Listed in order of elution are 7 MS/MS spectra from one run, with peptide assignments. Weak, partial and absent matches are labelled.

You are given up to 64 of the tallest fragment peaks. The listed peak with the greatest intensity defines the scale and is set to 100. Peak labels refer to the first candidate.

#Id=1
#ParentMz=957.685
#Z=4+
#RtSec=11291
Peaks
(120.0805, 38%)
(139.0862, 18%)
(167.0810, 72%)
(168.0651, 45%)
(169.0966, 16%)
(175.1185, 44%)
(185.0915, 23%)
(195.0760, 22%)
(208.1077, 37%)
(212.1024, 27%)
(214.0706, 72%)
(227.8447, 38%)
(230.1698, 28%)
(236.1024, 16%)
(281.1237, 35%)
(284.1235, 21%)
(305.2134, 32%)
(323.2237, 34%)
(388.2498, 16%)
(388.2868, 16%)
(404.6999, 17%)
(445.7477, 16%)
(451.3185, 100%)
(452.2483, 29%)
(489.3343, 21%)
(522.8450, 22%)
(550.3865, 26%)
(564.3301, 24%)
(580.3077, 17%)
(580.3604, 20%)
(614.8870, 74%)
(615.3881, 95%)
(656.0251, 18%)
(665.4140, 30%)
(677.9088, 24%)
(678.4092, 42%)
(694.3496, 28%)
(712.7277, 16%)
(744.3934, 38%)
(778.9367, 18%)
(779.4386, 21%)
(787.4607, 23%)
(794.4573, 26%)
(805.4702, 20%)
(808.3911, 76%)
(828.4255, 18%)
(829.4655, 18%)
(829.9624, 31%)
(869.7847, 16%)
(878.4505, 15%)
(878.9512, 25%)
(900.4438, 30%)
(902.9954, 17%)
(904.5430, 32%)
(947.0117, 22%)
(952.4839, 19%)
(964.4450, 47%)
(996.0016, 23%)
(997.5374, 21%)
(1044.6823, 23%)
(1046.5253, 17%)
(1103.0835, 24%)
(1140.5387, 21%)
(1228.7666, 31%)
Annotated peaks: [(175.1185, "y1 +R"), (1044.6823, "y7"), (522.8450, "y7++"), (1228.7666, "y9 +PS"), (614.8870, "y9++"), (878.4505, "y14++"), (452.2483, "b1 +[+304.2071]-M[+15.9949]"), (580.3077, "b2 +Q"), (694.3496, "b3 +N"), (808.3911, "b4 +N"), (677.9088, "y11-H3PO4++"), (778.9367, "y13-H3PO4++"), (829.4655, "y14-H3PO4++"), (902.9954, "y15-H3PO4++"), (744.3934, "b4-CH4SO"), (964.4450, "b6-H3PO4"), (120.0805, "immonium F"), (305.2134, "tag ion"), (615.3881, "y9++ isotope"), (779.4386, "y13-H3PO4++ isotope"), (829.9624, "y14-H3PO4++ isotope"), (878.9512, "y14++ isotope")]
Possible peptides:
* [+304.2071]-M[+15.9949]QNNSS[+79.9663]PSIS[+79.9663]PNTSFTSDGS[+79.9663]PSPLGGIK[+304.2071]R (confidence 40%)
* [+304.2071]-M[+15.9949]QNNS[+79.9663]SPSIS[+79.9663]PNTSFTSDGS[+79.9663]PSPLGGIK[+304.2071]R (confidence 10%)
* [+304.2071]-M[+15.9949]QNNSS[+79.9663]PSISPNTS[+79.9663]FTSDGS[+79.9663]PSPLGGIK[+304.2071]R (confidence 10%)
* [+304.2071]-M[+15.9949]QNNSS[+79.9663]PS[+79.9663]ISPNTSFTSDGS[+79.9663]PSPLGGIK[+304.2071]R (confidence 10%)
These differ only in where the modification sits.

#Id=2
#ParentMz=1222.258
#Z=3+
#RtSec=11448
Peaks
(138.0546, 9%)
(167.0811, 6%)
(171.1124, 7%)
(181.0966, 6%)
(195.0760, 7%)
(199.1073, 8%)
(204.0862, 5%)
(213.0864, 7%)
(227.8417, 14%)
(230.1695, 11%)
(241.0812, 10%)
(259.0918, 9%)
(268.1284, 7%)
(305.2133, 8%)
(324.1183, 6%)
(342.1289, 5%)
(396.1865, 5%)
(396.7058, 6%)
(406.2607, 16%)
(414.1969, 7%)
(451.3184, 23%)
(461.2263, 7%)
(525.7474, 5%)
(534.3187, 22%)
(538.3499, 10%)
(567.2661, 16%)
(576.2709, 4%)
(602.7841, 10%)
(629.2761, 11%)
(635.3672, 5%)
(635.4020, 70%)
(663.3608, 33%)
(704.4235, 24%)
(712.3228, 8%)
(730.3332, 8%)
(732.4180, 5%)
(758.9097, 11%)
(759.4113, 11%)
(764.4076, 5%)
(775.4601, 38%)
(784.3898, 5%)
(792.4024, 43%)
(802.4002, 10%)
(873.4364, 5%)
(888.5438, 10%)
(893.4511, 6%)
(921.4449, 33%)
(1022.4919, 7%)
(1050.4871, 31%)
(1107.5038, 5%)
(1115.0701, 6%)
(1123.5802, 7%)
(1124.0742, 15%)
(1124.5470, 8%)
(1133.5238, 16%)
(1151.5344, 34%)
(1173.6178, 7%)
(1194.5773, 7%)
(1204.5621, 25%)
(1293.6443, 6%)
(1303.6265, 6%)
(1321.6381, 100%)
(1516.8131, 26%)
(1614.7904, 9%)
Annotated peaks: [(451.3184, "y1 +K[+304.2071]"), (663.3608, "b3 +[+304.2071]-QET"), (792.4024, "b4 +E"), (921.4449, "b5 +E"), (1050.4871, "b6 +E"), (534.3187, "a2"), (635.3672, "a3"), (764.4076, "a4"), (893.4511, "a5"), (1022.4919, "a6"), (305.2133, "tag ion")]
Possible peptides:
* [+304.2071]-QETEEELIENDY[+79.9663]RVS[+79.9663]TS[+79.9663]K[+304.2071]ITK[+304.2071] (confidence 10%)
* [+304.2071]-QETEEELIENDYRVS[+79.9663]TS[+79.9663]K[+304.2071]IT[+79.9663]K[+304.2071] (confidence 10%)
* [+304.2071]-QETEEELIENDY[+79.9663]RVSTS[+79.9663]K[+304.2071]IT[+79.9663]K[+304.2071] (confidence 10%)
* [+304.2071]-QETEEELIENDY[+79.9663]RVS[+79.9663]TSK[+304.2071]IT[+79.9663]K[+304.2071] (confidence 10%)
These differ only in where the modification sits.

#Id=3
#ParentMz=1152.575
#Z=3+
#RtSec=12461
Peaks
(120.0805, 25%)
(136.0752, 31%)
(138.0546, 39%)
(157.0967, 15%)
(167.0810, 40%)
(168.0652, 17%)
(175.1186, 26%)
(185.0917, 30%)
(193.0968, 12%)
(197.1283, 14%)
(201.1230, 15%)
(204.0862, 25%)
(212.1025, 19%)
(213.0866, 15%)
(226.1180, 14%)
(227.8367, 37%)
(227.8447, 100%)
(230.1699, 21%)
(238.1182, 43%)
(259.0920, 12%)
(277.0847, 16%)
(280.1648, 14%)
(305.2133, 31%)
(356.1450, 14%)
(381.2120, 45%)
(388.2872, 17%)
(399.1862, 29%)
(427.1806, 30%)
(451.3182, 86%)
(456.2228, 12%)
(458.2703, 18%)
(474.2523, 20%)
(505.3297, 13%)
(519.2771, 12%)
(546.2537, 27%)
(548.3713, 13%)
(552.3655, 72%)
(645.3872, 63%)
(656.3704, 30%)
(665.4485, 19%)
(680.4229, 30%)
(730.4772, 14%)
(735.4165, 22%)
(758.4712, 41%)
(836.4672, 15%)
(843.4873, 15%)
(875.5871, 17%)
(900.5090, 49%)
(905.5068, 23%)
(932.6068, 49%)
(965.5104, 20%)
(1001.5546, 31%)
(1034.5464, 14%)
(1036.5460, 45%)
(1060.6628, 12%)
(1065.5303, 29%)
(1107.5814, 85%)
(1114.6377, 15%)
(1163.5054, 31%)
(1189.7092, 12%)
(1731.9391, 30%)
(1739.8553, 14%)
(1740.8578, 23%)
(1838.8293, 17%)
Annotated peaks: [(175.1186, "y1 +R"), (458.2703, "y4 +PSV"), (280.1648, "y5++ +T"), (656.3704, "y6 +P"), (1163.5054, "y10"), (505.3297, "b2 +[+304.2071]-SL"), (735.4165, "b4 +TE"), (836.4672, "b5 +T"), (965.5104, "b6 +E"), (1036.5460, "b7 +A"), (1107.5814, "b8 +A"), (1065.5303, "y10-H3PO4"), (1739.8553, "y16-H3PO4"), (399.1862, "int PSVD"), (136.0752, "immonium Y"), (305.2133, "tag ion"), (1740.8578, "y16-H3PO4 isotope")]
Possible peptides:
* [+304.2071]-SLTETEAAPSLTLPSVDYIPQDS[+79.9663]PTPSVR (confidence 90%)

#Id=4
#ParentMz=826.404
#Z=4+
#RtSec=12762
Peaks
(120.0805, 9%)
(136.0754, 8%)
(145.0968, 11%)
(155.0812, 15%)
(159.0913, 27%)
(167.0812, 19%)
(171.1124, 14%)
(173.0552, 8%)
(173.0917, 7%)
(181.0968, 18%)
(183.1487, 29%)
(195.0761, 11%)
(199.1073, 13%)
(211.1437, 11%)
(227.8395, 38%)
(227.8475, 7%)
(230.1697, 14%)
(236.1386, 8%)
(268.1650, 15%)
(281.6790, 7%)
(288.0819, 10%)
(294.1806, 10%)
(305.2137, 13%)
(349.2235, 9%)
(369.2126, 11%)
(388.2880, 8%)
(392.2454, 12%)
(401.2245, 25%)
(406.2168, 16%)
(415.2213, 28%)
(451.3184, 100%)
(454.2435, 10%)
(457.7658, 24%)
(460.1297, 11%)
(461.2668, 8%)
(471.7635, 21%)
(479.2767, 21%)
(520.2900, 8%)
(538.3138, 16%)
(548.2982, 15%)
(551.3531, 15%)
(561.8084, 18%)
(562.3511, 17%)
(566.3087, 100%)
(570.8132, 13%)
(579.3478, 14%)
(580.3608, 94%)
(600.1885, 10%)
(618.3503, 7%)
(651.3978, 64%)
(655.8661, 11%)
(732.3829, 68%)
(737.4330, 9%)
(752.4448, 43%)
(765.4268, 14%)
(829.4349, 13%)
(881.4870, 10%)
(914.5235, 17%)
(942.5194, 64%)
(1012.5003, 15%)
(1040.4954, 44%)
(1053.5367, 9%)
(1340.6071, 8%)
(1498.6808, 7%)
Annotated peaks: [(451.3184, "y1 +K[+304.2071]"), (580.3608, "y2 +E"), (651.3978, "y3 +A"), (752.4448, "y4 +T"), (881.4870, "y5 +E"), (1053.5367, "y7 +GD"), (1340.6071, "y10 +N[+0.9840]GD"), (1498.6808, "y12 +GT"), (392.2454, "b1 +[+304.2071]-S"), (479.2767, "b2 +S"), (566.3087, "b3 +S"), (1040.4954, "b7"), (562.3511, "y2-H2O"), (281.6790, "y2-H2O++"), (461.2668, "b2-H2O"), (548.2982, "b3-H2O"), (732.3829, "b5-H3PO4"), (829.4349, "b6-H3PO4"), (942.5194, "b7-H3PO4"), (538.3138, "a3"), (1012.5003, "a7"), (145.0968, "int TA-CO"), (155.0812, "int GP"), (171.1124, "int LG"), (173.0552, "int N[+0.9840]G"), (173.0917, "int TA"), (181.0968, "int PT-H2O"), (183.1487, "int PL-CO"), (199.1073, "int PT"), (211.1437, "int PL"), (268.1650, "int LGP"), (288.0819, "int N[+0.9840]GD"), (369.2126, "int PTLG"), (454.2435, "int GPLW"), (579.3478, "int PLPTLG"), (159.0913, "immonium W"), (305.2137, "tag ion")]
Possible peptides:
* [+304.2071]-SSSPS[+79.9663]PLPTLGPLWGTN[+0.9840]GDGDETAEK[+304.2071] (confidence 90%)

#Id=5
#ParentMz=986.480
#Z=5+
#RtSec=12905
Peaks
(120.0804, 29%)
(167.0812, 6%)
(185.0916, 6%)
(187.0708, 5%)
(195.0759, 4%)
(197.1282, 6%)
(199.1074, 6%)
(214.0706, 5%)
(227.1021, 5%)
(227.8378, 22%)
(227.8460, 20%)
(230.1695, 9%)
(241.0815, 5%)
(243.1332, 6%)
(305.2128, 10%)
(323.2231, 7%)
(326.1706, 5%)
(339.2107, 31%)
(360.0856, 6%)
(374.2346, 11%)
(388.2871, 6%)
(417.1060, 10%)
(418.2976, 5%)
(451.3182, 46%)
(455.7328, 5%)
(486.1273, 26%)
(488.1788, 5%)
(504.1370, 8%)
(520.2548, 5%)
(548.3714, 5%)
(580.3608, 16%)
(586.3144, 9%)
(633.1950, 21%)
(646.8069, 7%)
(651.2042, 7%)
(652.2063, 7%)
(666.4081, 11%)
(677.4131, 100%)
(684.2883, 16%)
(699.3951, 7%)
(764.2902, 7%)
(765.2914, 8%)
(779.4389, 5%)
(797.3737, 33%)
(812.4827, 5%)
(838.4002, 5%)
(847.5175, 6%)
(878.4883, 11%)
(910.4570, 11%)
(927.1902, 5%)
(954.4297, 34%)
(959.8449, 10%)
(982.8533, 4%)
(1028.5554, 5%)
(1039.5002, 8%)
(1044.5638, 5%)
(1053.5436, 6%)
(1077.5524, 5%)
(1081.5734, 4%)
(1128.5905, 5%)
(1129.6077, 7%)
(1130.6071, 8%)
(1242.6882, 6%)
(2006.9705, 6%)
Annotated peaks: [(451.3182, "y1 +K[+304.2071]"), (666.4081, "y4 +AGS"), (878.4883, "y6 +PD"), (684.2883, "b3 +[+304.2071]-S[+79.9663]PD"), (797.3737, "b4 +I"), (910.4570, "b5 +L"), (1039.5002, "b6 +E"), (586.3144, "b3-H3PO4"), (699.3951, "b4-H3PO4"), (812.4827, "b5-H3PO4"), (326.1706, "int PDI"), (120.0804, "immonium F"), (305.2128, "tag ion")]
Possible peptides:
* [+304.2071]-S[+79.9663]PDILETTSFQALS[+79.9663]PANSQAESIK[+304.2071]S[+79.9663]K[+304.2071]S[+79.9663]PDAGSK[+304.2071] (confidence 10%)
* [+304.2071]-S[+79.9663]PDILETTSFQALS[+79.9663]PANSQAES[+79.9663]IK[+304.2071]SK[+304.2071]S[+79.9663]PDAGSK[+304.2071] (confidence 10%)
These differ only in where the modification sits.

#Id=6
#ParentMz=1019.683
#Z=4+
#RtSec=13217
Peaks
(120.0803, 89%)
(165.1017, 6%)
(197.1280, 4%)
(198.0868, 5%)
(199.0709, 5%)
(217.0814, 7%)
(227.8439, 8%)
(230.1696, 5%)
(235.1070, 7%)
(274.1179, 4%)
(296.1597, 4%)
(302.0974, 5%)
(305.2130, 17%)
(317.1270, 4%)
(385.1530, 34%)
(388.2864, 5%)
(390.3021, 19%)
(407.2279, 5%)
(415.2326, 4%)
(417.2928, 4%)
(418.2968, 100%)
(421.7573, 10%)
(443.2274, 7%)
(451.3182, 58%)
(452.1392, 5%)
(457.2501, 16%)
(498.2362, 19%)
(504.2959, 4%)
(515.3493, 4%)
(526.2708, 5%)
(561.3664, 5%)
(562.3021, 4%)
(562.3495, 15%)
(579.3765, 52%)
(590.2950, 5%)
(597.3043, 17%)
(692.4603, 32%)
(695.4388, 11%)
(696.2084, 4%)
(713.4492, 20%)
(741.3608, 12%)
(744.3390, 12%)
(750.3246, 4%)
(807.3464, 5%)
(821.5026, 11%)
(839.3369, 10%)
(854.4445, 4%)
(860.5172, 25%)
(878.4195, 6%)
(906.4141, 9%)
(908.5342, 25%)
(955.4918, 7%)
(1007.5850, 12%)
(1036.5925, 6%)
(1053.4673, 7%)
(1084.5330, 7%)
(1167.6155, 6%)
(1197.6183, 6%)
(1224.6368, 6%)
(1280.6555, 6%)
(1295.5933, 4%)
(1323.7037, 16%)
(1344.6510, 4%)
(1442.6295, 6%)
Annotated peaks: [(451.3182, "y1 +K[+304.2071]"), (579.3765, "y2 +Q"), (692.4603, "y3 +L"), (821.5026, "y4 +E"), (908.5342, "y5 +S"), (1036.5925, "y6 +Q"), (418.2968, "b1 +[+304.2071]-L"), (515.3493, "b2 +P"), (713.4492, "b4 +PT"), (860.5172, "b5 +F"), (1007.5850, "b6 +F"), (1167.6155, "b7 +C[+57.0215]"), (1224.6368, "b8 +G"), (1323.7037, "b9 +V"), (561.3664, "y2-H2O"), (562.3495, "y2-NH3"), (695.4388, "b4-H2O"), (390.3021, "a1"), (199.0709, "int SE-H2O"), (217.0814, "int SE"), (296.1597, "int PPT"), (302.0974, "int GED"), (317.1270, "int C[+57.0215]GV"), (443.2274, "int PPTF"), (590.2950, "int PPTFF"), (750.3246, "int PPTFFC[+57.0215]"), (120.0803, "immonium F"), (305.2130, "tag ion")]
Possible peptides:
* [+304.2071]-LPPTFFC[+57.0215]GVC[+57.0215]S[+79.9663]DT[+79.9663]DEDN[+0.9840]GNGEDFQSELQK[+304.2071] (confidence 45%)
* [+304.2071]-LPPTFFC[+57.0215]GVC[+57.0215]S[+79.9663]DT[+79.9663]DEDNGN[+0.9840]GEDFQSELQK[+304.2071] (confidence 45%)

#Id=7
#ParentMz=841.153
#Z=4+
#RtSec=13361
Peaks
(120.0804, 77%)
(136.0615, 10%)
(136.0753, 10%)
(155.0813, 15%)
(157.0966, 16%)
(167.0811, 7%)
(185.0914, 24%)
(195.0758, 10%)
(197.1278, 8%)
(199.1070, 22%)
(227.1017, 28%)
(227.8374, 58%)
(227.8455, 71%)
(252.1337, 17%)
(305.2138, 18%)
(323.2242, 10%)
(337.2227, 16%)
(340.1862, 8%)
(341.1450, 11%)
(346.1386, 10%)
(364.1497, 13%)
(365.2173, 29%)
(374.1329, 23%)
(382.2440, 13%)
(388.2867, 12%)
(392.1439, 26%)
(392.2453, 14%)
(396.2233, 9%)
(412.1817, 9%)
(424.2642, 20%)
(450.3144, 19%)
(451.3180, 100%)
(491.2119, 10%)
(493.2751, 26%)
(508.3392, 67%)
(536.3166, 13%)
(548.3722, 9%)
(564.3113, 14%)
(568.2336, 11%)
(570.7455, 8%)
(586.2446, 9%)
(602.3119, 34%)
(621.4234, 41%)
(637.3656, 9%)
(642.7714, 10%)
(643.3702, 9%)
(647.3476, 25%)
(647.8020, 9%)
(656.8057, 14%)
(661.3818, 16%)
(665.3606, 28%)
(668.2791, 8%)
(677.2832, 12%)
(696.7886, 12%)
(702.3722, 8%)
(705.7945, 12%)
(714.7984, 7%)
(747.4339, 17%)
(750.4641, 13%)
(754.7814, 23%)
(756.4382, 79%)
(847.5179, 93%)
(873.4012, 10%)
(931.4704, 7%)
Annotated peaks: [(451.3180, "y1 +K[+304.2071]"), (508.3392, "y2 +G"), (621.4234, "y3 +L"), (750.4641, "y4 +E"), (847.5179, "y5 +P"), (424.2642, "y5++"), (756.4382, "y12++"), (392.2453, "b1 +[+304.2071]-S"), (873.4012, "b5"), (747.4339, "y12-H2O++"), (661.3818, "b4-H3PO4"), (252.1337, "int PPG"), (340.1862, "int PEL"), (365.2173, "int LPPG"), (396.2233, "int PGLQ"), (493.2751, "int PPGLQ"), (564.3113, "int PPGLQA"), (305.2138, "tag ion")]
Possible peptides:
* [+304.2071]-SSS[+79.9663]LNS[+79.9663]TDS[+79.9663]GSGLLPPGLQATPELGK[+304.2071] (confidence 15%)
* [+304.2071]-SSS[+79.9663]LNS[+79.9663]TDSGS[+79.9663]GLLPPGLQATPELGK[+304.2071] (confidence 10%)
* [+304.2071]-SSS[+79.9663]LNS[+79.9663]T[+79.9663]DSGSGLLPPGLQATPELGK[+304.2071] (confidence 10%)
* [+304.2071]-SS[+79.9663]SLNS[+79.9663]TDS[+79.9663]GSGLLPPGLQATPELGK[+304.2071] (confidence 5%)
These differ only in where the modification sits.

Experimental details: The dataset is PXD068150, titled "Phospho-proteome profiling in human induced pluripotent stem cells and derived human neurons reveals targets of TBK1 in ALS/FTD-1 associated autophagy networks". The biological material was derived from Homo sapiens. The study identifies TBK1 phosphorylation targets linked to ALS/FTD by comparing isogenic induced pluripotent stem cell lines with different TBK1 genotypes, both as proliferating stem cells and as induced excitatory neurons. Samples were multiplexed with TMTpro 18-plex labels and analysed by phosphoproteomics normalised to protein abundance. Protease used: trypsin. The method of fragmentation was HCD.